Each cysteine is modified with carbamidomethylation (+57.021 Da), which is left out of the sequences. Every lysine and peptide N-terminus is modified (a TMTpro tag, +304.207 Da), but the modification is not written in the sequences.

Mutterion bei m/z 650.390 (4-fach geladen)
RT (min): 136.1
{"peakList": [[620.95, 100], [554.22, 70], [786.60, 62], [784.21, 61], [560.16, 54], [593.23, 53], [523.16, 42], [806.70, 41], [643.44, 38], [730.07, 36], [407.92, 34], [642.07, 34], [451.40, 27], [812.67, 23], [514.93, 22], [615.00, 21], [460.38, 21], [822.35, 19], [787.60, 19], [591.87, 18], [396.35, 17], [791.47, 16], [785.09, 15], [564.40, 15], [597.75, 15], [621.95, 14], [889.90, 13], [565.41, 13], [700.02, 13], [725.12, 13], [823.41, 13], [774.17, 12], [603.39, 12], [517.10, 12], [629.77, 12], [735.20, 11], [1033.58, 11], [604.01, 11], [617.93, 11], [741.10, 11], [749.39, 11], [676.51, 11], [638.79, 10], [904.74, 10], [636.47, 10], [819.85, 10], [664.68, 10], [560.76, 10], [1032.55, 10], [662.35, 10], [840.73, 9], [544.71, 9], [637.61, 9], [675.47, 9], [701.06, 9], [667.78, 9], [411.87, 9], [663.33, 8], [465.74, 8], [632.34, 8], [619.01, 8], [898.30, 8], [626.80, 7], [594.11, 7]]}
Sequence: EVAAFPLPFVKPENK
Posterior probability: 99%
Other candidates: none in contention
Modifications: only the fixed ones
Chemical formula: C105[13C]21H199N21[15N]6O30
Calculated monoisotopic mass: 2597.5403 Da
Explained intensity: 26%
Bond coverage: 8 of 14
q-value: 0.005
Protein: Glycine dehydrogenase (decarboxylating), mitochondrial (GLDC, P23378)
Measured neutral mass: 2597.531 Da
Residues whose order the peaks leave open: E1-V2, P8-F9, V10-K11, P12-N14
Matched peaks: 451.40 [y1] | 523.16 [y8+++] | 593.23 [y10+++] | 638.79 [b9++] | 642.07 [y11+++] | 675.47 [b4] | 784.21 [y8++] | 791.47 [y4] | 822.35 [b5] | 823.41 [b5 isotope] | 840.73 [y9++] | 904.74 [b11++] | 1032.55 [b7] | 1033.58 [y13++]

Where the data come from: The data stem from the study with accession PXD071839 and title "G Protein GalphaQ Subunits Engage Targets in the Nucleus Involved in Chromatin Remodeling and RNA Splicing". Organism: Homo sapiens. The digest was prepared with trypsin. Measured on Orbitrap Fusion (CID). The fragment scans are low resolution (about ±0.5 m/z).